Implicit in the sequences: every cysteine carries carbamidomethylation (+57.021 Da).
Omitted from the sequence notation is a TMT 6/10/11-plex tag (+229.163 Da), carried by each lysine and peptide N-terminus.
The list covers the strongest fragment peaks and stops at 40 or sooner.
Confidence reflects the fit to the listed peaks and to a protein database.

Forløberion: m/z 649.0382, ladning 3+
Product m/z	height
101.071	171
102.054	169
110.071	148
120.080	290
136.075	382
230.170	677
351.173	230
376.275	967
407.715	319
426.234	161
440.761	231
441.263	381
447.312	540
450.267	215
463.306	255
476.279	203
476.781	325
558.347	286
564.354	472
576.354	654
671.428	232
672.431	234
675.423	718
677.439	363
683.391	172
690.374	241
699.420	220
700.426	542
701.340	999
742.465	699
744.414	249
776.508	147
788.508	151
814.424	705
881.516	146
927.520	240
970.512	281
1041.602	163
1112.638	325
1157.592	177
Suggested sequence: NDNQILTEIVEAK
ID confidence: high, 99%
PTMs: only the fixed ones; Calculated mass: 1944.0934 Da; Share of listed intensity explained: 44%; Bonds covered: 7 of 12; Observed mass: 1944.093 Da; Order not shown by the fragments: N1-Q4, L6-E8
Ions assigned:
Q immonium	101.071
E immonium	102.054
whole tag	230.170
y1	376.275
y2	447.312
y3-H2O	558.347
y3	576.354
y4	675.423
b4	701.340
y5	788.508
b5	814.424
b8	1157.592

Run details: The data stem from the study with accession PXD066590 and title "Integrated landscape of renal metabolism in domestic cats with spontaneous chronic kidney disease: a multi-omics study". The origin of the sample is Felis catus. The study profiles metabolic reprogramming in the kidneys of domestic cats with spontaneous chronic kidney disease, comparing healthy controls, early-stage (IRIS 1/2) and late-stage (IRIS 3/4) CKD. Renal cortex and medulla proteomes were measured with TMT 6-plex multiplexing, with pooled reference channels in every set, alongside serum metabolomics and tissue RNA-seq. Sample conditions: material: kidney cortex. Protease: trypsin. The instrument in this experiment was Orbitrap Fusion Lumos.